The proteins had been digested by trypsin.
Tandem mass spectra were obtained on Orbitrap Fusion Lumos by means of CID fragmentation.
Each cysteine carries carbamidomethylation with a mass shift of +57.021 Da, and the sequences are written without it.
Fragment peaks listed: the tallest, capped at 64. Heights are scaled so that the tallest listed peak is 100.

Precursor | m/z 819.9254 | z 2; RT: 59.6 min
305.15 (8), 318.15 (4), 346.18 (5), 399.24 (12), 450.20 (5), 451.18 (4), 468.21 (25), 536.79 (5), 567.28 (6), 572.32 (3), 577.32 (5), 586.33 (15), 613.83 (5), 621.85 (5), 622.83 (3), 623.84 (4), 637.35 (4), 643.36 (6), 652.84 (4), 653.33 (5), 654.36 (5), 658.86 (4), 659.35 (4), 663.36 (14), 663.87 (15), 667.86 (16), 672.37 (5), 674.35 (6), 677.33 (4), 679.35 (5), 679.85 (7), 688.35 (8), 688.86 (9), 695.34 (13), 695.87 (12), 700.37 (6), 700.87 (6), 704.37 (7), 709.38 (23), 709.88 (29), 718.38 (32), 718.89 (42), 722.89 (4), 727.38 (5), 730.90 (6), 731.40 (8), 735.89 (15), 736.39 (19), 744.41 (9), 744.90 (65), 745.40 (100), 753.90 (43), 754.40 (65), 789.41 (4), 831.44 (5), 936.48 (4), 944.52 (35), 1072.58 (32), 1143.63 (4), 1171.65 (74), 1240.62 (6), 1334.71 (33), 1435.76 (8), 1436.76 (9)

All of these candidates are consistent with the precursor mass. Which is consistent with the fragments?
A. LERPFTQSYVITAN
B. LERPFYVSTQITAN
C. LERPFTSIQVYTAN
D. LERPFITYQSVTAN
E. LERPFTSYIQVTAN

C
For the b and y ions, the match counts are 10 for A, 9 for B, 19 for C, 9 for D and 11 for E.

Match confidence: very strong, 99%
Matched peaks: 305.15 -> y3; 346.18 -> internal-PFT; 399.24 -> b3; 450.20 -> y4-H2O; 451.18 -> y4-NH3; 468.21 -> y4; 536.79 -> b9++; 567.28 -> y5; 577.32 -> b10-H2O++; 586.33 -> b10++; 643.36 -> b5; 658.86 -> b11-H2O++; 659.35 -> b11-H2O++ M+1; 667.86 -> b11++; 674.35 -> internal-PFTSIQ; 677.33 -> y6-H2O; 695.34 -> y6; 709.38 -> b12-H2O++; 709.88 -> b12-H2O++ M+1; 718.38 -> b12++; 718.89 -> b12++ M+1; 727.38 -> b6-NH3; 744.41 -> b6; 744.90 -> b13-H2O++; 745.40 -> b13-H2O++ M+1; 753.90 -> b13++; 754.40 -> b13++ M+1; 831.44 -> b7; 944.52 -> b8; 1072.58 -> b9; 1171.65 -> b10; 1240.62 -> y11; 1334.71 -> b11; 1435.76 -> b12; 1436.76 -> b12 M+1